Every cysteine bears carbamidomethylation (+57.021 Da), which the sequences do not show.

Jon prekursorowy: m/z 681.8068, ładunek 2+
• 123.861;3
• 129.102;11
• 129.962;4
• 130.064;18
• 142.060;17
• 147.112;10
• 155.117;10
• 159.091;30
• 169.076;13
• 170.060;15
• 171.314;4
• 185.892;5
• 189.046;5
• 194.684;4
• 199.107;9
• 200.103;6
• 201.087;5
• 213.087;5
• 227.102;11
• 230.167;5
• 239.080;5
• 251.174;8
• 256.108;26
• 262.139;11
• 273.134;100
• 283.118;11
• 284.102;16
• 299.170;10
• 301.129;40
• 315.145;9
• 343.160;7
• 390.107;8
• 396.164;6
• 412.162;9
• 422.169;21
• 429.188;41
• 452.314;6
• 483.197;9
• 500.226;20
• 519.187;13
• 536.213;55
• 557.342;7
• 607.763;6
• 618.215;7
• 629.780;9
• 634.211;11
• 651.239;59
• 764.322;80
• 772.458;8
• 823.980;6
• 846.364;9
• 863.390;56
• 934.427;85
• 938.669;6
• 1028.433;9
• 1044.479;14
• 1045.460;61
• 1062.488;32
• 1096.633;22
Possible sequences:
#1 NWQAVIDNCDK 0.99
PTMs: only the fixed ones
Chemical formula: C57H87N17O20S
Monoisotopic mass: 1361.6034 Da
Explained intensity: 76%
Bonds covered: 9 of 10
Precursor neutral mass: 1361.599 Da
Order not shown by the fragments: N1-W2
Peak labels:
147.112: y1
262.139: y2
422.169: y3
536.213: y4
651.239: y5
764.322: y6
863.390: y7
934.427: y8
1062.488: y9
301.129: b2
429.188: b3
500.226: b4
129.102: y1-H2O
519.187: y4-NH3
634.211: y5-NH3
846.364: y7-NH3
1044.479: y9-H2O
1045.460: y9-NH3
283.118: b2-H2O
284.102: b2-NH3
412.162: b3-NH3
483.197: b4-NH3
273.134: a2
200.103: int. QA
299.170: int. QAV
315.145: int. WQ
343.160: int. IDN
390.107: int. DNC
159.091: W immonium

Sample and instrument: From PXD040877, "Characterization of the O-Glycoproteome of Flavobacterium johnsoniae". The sample material stems from Flavobacterium johnsoniae UW101. The sample: strain: UW101; extract: SDS-PAGE gel bands, trypsin digest. Protease for the digest: trypsin. The peptides were measured on Orbitrap Fusion Lumos.